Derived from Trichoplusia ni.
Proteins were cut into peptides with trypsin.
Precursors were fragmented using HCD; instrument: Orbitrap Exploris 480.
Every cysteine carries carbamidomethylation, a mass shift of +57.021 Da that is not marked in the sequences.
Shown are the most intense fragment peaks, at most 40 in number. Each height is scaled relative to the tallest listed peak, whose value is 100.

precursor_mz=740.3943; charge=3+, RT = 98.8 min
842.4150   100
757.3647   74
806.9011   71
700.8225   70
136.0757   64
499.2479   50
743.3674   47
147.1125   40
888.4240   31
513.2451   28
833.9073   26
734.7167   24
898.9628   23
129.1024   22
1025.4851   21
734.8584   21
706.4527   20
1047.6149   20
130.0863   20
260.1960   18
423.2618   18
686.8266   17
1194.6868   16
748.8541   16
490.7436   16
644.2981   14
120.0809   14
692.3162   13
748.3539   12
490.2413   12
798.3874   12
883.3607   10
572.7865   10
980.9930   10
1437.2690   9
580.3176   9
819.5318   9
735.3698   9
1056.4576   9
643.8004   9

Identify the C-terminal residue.
K, lysine.

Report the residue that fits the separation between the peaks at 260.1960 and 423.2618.
The gap is 163.0658, which matches tyrosine (Y), residue mass 163.0633.

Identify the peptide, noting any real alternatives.
1) ELRLECSHFNNIVALYLK: 99%

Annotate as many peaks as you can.
120.0809 (Imm-F), 129.1024 (y1-H2O), 130.0863 (y1-NH3), 136.0757 (Imm-Y), 147.1125 (y1), 260.1960 (y2), 423.2618 (y3), 513.2451 (b8++), 643.8004 (b10++), 692.3162 (b11-NH3++), 700.8225 (b11++), 706.4527 (y6), 734.7167 (prec-NH3+++), 748.3539 (b12-H2O++), 748.8541 (b12-NH3++), 757.3647 (b12++), 798.3874 (b13-NH3++), 806.9011 (b13++), 819.5318 (y7), 833.9073 (b14-NH3++), 842.4150 (b14++), 888.4240 (b7), 898.9628 (b15++), 1025.4851 (b8), 1047.6149 (y9), 1194.6868 (y10)

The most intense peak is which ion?
What appears at m/z 842.4150 is b14++, namely the first 14 residues (ELRLECSHFNNIVA), charge 2+.

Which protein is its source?
DNA damage-binding protein 1 (LOC113492460, A0A7E5VBV3), residues 895 to 912.

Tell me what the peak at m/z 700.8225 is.
At m/z 700.8225: b11++, corresponding to the first 11 residues (ELRLECSHFNN), charge 2+.